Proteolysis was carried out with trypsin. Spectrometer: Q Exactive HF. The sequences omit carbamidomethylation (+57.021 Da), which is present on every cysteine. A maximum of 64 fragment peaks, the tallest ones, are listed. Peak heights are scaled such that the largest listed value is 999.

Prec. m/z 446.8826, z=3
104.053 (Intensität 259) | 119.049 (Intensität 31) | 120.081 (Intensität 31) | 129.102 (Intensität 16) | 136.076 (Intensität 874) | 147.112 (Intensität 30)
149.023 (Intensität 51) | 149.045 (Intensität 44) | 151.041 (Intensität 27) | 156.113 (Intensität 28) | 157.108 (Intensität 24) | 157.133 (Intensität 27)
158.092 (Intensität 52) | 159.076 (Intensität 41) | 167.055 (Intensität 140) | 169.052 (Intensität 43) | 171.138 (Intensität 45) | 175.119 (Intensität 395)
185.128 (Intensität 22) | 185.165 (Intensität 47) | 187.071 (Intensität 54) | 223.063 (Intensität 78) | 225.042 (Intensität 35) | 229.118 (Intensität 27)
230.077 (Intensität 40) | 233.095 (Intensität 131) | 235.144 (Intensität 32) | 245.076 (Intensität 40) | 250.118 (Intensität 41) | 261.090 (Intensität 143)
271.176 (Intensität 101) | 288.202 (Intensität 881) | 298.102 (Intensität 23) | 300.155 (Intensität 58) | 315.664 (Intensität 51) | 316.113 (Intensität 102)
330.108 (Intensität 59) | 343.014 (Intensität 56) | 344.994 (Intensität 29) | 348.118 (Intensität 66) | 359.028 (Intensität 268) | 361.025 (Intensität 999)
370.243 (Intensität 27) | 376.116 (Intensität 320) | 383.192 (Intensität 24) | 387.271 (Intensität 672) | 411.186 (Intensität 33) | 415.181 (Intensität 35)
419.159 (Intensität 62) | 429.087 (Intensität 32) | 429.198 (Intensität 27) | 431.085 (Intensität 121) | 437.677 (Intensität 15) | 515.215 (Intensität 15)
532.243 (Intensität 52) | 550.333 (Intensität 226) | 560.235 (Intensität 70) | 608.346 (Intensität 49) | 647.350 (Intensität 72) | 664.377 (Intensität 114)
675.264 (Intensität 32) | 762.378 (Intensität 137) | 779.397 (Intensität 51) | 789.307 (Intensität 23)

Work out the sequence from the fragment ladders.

Precursor: m/z 446.8826; charge: 3+; neutral mass: 1337.626 Da.

y ions: C-terminus first, starting mass water plus a proton (19.018):
y1 175.119: +156.101 = R
y2 288.202: +113.083 = L/I
y3 387.271: +99.069 = V
y4 550.333: +163.062 = Y
y5 664.377: +114.044 = N
y6 779.397: +115.020 = D
The whole peptide (MH+) lies 559.24 above the last y ion, matching an open gap

b fragments, read from the N-terminus, starting with one proton (1.007):
b2 261.090: +260.083 = possibly E + M (order not shown)
b3 376.116: +115.026 = D
b5 560.235: +184.119 = possibly A + L/I (order not shown)
b6 675.264: +115.029 = D
b7 789.307: +114.043 = N

The steps fix [260.083]D[184.119]DNYVLR, where a mass stands for residues that they leave open. L = Leu or Ile.

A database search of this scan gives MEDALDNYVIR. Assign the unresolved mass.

Gap 260.083 -> ME (260.083)
Gap 184.119 -> AL (184.121)
The peptide's calculated mass is 1337.629 Da.

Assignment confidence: near certain, 99%
Labelled peaks: 288.202 y2, 136.076 imm Y, 387.271 y3, 175.119 y1, 376.116 b3, 104.053 imm M, 550.333 y4, 261.090 b2, 762.378 y6-NH3, 233.095 a2, 664.377 y5, 316.113 EDA internal, 271.176 y2-NH3, 647.350 y5-NH3, 560.235 b5, 348.118 a3, 300.155 DAL internal, 187.071 DA internal, 158.092 y1-NH3, 532.243 a5, 779.397 y6, 159.076 DA-CO internal, 245.076 ED internal, 230.077 DN internal, 415.181 DALD internal, 675.264 b6, 229.118 LD internal, 370.243 y3-NH3, 157.133 AL-CO internal, 429.198 EDAL internal, 157.108 y1-H2O, 789.307 b7, 298.102 EDA-H2O internal, 185.128 AL internal